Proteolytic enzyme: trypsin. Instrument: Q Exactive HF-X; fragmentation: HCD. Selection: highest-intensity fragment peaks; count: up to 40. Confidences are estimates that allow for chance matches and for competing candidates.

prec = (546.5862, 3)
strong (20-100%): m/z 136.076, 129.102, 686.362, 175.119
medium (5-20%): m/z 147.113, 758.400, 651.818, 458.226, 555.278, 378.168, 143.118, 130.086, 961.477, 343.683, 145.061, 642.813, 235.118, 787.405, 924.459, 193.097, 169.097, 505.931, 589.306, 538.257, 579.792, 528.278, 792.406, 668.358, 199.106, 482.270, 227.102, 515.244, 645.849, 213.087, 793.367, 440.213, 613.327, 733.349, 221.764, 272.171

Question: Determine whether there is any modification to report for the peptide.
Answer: Negative.

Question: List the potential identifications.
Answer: DGYGSPHHTPPYGPR
Est. probability: 0.99

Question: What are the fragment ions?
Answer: 136.076 [Imm-Y], 145.061 [a2], 175.119 [y1], 199.106 [internal TP], 235.118 [internal PH], 272.171 [y2], 343.683 [y6^2+], 579.792 [y10^2+], 589.306 [y5], 642.813 [y12-H2O^2+], 651.818 [y12^2+], 686.362 [y6], 733.349 [y13^2+], 787.405 [y7], 924.459 [y8]

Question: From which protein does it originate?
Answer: M-phase-specific PLK1-interacting protein (MPLKIP, Q8TAP9), residues 43 to 57.